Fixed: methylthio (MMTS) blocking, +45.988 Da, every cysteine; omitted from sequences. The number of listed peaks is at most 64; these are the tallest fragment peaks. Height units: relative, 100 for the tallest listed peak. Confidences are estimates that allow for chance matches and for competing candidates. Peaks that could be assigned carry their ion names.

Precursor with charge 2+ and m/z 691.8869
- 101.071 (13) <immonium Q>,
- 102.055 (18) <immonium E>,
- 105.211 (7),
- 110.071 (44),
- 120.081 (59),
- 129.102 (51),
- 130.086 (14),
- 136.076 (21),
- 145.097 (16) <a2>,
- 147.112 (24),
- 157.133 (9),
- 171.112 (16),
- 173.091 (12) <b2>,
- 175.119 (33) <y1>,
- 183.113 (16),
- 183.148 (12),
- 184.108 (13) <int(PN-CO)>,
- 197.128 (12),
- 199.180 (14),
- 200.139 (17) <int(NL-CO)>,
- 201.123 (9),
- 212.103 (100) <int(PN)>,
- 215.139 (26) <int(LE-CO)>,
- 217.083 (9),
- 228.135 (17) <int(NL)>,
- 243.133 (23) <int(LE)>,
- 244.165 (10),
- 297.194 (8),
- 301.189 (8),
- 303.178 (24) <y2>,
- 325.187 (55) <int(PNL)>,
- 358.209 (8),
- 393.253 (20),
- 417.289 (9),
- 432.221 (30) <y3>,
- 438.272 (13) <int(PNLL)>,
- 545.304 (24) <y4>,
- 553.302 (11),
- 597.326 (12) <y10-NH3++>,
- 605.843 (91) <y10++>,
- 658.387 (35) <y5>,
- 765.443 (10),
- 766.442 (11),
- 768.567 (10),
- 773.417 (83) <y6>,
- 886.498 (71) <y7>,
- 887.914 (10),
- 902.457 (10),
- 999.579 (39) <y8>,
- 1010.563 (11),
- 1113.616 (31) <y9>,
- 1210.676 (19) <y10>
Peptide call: ATPNLLDLLEQR
Probability correct: 99%
Mods: none
Chemical formula: C60H103N17O20
Calculated mass: 1381.7565 Da
Matched intensity: 64%
Bonds covered: 10 of 11
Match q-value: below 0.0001
Protein match: Circumsporozoite protein-like (LOC103505388, A0A3Q0IJY4)
Location: 330-341

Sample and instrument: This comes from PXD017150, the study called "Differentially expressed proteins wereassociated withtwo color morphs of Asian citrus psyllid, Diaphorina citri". Sample organism: Diaphorina citri. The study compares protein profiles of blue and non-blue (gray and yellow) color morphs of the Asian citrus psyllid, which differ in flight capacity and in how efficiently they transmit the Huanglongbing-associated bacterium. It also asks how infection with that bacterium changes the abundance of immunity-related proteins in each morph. Whole psyllids cryoground, TCA/acetone precipitation, urea/TEAB resuspension, DTT reduction, MMTS alkylation, trypsin digestion, MCX SPE cleanup; LC-MS/MS on a Q Exactive. Protein cleavage by trypsin. Analysis was carried out on Q Exactive.